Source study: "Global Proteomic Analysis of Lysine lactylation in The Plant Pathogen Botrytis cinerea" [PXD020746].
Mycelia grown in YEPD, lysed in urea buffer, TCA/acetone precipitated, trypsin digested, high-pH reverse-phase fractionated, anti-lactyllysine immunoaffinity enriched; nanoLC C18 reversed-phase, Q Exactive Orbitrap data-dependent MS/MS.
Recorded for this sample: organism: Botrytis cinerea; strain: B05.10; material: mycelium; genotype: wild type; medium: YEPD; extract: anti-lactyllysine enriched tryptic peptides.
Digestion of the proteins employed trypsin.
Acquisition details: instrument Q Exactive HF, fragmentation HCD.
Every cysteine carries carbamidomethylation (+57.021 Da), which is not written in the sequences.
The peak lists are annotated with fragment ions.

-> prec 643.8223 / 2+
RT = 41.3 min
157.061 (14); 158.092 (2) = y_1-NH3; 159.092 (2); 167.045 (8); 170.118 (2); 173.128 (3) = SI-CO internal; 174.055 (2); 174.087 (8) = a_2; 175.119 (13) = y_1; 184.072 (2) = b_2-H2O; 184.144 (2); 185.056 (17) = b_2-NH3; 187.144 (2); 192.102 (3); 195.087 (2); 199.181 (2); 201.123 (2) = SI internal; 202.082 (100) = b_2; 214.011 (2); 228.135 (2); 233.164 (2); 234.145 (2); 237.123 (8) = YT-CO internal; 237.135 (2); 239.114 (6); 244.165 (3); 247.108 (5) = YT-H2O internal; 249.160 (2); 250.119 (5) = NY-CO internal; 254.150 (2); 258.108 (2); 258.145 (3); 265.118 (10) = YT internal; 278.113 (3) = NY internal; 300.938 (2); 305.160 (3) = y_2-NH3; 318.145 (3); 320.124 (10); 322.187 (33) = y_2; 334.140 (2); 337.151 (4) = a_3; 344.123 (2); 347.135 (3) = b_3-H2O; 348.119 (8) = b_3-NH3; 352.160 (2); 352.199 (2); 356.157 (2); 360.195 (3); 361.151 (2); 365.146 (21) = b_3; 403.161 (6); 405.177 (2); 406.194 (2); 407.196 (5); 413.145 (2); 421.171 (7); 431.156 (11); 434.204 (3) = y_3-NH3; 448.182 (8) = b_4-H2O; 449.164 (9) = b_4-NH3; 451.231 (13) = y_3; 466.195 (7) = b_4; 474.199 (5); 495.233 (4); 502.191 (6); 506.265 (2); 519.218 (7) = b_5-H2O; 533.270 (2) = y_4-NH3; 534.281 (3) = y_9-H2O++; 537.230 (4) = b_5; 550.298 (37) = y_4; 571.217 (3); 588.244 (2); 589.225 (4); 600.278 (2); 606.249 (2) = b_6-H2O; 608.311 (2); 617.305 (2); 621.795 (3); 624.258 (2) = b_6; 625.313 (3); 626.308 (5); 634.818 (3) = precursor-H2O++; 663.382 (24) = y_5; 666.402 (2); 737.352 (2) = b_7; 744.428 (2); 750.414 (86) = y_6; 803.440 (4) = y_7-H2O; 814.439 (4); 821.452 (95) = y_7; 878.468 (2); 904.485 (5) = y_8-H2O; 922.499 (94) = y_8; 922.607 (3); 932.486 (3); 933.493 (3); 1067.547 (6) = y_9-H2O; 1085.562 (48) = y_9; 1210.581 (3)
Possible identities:
1. SNYTASIVEFR	0.99
Modified residues: none | Theoretical neutral mass: 1285.6303 Da | Cleavages seen: 9 of 10 | Cleavage: one end was not made by the enzyme | Stretches of unproven order: S1-N2